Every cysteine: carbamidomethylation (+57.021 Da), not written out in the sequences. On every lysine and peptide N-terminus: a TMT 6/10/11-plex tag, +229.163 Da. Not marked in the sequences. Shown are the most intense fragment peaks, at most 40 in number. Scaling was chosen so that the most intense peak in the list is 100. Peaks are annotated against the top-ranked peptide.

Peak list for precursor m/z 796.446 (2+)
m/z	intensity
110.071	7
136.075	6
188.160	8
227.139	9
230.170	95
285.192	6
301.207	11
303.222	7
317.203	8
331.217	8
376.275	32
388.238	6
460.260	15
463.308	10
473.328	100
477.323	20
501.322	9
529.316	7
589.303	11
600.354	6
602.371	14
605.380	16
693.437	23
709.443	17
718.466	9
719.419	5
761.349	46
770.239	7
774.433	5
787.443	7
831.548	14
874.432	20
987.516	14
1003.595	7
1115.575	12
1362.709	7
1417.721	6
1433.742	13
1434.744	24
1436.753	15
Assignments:
376.28: y1 +K
477.32: y2 +T
605.38: y3 +Q
718.47: y4 +L
831.55: y5 +L
1003.60: y7 +GD
331.22: b1 +T
460.26: b2 +E
589.30: b3 +E
761.35: b5 +GD
874.43: b6 +L
987.52: b7 +L
1115.58: b8 +Q
303.22: a1
787.44: precursor-H2O 2+
230.17: cleaved tag
Interpretation: TEEGDLLQTK
Reliability: 99%
PTMs: only the fixed ones | Elemental formula: C63[13C]8H120N14[15N]2O24 | Calculated monoisotopic mass: 1590.8870 Da | Bond coverage: 8 of 9 | Taxon: Mus musculus | Stretches of unproven order: G4-D5

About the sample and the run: The study covers Homo sapiens and Mus musculus. Conditions of this sample: method: TMT isobaric labelling, high pH reversed-phase fractionation, nanoLC-MS/MS DDA; fraction: fraction 7. Protein cleavage by trypsin. Spectra were acquired by HCD fragmentation.